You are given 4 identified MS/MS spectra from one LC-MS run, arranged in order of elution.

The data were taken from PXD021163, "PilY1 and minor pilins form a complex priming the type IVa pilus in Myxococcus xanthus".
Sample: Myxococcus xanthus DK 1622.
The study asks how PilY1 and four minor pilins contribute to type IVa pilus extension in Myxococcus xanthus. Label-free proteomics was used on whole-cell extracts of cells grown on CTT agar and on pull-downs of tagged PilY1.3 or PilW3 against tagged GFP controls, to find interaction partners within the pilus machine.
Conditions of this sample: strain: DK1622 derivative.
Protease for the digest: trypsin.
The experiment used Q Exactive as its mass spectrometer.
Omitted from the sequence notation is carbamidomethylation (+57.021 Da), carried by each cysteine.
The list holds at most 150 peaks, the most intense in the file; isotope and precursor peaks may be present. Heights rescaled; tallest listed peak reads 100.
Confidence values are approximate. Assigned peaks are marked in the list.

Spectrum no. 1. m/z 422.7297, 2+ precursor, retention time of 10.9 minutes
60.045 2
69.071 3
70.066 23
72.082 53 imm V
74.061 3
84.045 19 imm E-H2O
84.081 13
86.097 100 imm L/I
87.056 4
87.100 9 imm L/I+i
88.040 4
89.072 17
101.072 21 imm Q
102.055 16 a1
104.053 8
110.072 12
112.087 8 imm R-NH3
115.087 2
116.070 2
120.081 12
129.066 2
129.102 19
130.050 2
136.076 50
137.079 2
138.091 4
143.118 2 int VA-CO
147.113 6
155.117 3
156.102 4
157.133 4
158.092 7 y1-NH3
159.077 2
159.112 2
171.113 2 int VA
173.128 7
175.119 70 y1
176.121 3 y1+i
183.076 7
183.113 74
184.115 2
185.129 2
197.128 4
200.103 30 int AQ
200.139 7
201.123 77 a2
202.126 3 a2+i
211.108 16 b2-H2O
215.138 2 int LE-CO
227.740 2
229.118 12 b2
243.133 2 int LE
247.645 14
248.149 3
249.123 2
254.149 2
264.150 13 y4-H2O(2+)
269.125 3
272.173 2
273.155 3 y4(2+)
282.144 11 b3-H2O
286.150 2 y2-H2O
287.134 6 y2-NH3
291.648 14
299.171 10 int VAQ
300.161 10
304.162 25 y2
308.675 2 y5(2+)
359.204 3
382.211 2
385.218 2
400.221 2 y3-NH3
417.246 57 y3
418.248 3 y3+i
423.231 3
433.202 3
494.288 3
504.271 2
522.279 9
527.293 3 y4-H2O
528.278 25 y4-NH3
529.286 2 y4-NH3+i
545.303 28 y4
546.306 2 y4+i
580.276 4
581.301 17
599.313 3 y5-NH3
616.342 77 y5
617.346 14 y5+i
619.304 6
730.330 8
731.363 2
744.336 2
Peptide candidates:
  EVAQLER - very strong
Precursor mass error: -0.2 ppm

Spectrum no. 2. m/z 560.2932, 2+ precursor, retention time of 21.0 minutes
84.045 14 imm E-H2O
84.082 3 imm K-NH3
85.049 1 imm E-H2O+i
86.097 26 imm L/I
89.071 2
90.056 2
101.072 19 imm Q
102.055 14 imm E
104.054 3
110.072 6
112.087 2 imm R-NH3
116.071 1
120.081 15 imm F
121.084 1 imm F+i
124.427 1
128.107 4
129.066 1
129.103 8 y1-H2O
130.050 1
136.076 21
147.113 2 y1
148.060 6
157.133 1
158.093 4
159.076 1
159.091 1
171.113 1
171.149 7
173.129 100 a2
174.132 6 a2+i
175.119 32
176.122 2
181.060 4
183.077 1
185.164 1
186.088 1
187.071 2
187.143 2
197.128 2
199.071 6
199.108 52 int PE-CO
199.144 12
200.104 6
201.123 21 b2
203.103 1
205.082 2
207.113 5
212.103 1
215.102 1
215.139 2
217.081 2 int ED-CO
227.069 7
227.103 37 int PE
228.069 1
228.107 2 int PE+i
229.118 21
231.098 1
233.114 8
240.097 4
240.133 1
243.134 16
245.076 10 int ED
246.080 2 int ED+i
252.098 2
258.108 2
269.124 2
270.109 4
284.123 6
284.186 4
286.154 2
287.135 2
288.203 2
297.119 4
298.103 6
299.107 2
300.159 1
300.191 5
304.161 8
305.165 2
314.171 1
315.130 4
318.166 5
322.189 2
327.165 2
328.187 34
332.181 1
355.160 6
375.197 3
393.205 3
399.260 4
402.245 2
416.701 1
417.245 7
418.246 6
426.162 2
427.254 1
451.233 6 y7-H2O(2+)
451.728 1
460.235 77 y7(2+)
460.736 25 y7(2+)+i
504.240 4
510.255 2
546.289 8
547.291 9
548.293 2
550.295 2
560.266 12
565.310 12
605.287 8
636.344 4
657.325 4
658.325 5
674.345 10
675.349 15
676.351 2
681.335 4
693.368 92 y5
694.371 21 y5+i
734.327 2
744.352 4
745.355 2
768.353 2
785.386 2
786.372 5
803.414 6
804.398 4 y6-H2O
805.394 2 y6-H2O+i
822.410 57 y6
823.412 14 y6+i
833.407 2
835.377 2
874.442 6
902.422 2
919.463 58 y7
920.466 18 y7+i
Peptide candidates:
  SIPEDFQRK - strong
Precursor mass error: -0.2 ppm

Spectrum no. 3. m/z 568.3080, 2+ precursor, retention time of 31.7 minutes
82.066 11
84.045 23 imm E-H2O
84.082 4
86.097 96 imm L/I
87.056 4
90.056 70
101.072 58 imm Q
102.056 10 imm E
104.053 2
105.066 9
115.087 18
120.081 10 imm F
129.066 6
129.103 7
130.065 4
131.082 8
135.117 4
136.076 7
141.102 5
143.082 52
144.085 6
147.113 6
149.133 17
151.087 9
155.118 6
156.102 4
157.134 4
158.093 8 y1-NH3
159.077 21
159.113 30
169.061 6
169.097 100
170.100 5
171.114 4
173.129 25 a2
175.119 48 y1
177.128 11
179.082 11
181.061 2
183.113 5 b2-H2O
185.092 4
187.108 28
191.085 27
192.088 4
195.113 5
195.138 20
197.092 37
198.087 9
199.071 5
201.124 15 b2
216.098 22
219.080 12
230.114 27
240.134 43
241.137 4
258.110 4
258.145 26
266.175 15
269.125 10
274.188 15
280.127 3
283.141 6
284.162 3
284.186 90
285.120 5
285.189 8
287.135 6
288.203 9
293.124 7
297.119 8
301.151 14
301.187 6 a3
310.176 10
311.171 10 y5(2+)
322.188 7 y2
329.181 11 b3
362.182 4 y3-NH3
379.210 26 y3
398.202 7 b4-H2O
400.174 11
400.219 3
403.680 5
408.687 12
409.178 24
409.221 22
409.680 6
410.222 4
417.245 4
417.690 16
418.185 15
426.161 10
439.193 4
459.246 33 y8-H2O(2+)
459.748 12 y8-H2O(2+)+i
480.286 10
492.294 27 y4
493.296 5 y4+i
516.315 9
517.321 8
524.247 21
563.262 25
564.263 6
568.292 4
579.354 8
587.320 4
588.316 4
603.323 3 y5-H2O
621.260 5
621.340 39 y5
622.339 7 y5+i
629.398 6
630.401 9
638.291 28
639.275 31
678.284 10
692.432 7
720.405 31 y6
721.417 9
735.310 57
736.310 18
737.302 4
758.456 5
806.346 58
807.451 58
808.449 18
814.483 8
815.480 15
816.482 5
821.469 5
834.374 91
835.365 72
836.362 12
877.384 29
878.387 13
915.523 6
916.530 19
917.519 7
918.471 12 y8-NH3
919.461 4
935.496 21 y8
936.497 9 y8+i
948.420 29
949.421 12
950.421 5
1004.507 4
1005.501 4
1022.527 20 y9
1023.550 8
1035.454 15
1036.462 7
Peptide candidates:
  LSQSVELGFR - very strong
Precursor mass error: -1.7 ppm
Likely also present: VSAAAGDCEVR (2+), giving b2 (187.11); b3 (258.15); y2 (274.19); b5 (400.22); y4 (563.26); y5 (678.28); y6 (735.31); y7 (806.35); y8 (877.38); y9 (948.42); y10 (1035.45)

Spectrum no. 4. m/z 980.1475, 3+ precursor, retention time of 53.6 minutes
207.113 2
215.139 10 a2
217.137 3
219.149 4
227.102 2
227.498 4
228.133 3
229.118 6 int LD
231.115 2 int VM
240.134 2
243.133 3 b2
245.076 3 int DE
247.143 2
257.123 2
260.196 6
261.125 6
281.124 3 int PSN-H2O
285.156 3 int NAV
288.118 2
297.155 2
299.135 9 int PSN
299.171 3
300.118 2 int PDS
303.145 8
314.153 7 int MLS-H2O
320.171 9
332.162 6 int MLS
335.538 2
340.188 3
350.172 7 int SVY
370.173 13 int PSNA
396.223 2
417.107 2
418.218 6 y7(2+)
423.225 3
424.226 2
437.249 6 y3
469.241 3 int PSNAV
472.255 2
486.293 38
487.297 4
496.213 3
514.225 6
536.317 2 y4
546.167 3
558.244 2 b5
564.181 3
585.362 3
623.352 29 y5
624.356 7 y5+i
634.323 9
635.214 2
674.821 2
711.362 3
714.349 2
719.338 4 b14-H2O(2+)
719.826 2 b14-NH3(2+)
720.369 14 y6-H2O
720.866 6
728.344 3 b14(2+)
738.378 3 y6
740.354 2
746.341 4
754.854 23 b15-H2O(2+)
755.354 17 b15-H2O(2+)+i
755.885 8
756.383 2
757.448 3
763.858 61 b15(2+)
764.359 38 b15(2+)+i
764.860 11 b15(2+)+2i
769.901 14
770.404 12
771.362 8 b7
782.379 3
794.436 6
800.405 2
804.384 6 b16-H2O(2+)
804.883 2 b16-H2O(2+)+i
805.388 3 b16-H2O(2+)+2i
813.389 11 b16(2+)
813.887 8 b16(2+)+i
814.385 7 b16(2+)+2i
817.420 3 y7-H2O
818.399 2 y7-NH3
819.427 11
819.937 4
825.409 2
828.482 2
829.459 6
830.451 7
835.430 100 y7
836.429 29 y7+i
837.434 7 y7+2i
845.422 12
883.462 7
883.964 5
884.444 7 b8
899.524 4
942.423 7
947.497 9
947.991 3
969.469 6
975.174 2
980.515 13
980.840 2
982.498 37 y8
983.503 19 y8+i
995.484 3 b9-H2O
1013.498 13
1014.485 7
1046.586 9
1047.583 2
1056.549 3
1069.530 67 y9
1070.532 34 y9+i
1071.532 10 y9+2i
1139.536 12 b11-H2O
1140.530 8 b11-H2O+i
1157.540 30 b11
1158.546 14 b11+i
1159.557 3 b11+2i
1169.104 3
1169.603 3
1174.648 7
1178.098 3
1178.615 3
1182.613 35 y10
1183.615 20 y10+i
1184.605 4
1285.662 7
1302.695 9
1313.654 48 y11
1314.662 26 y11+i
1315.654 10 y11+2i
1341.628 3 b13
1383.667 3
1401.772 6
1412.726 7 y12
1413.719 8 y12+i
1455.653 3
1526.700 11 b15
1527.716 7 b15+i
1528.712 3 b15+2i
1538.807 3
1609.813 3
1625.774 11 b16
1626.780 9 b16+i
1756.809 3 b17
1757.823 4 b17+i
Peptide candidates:
  ELDEAGRIEGSPSNAVMLSFPDSVYVR - very strong
Precursor mass error: +1.0 ppm
Likely also present: YRPGEGGKPPIDTAVVQQFAATAVPELK (3+), giving y2 (260.20); b2 (320.17); y4 (486.29); y5 (585.36); y7 (757.45); y8 (828.48); b8 (845.42); y9 (899.52); y10 (1046.59); y11 (1174.65); y12 (1302.70); y13 (1401.77)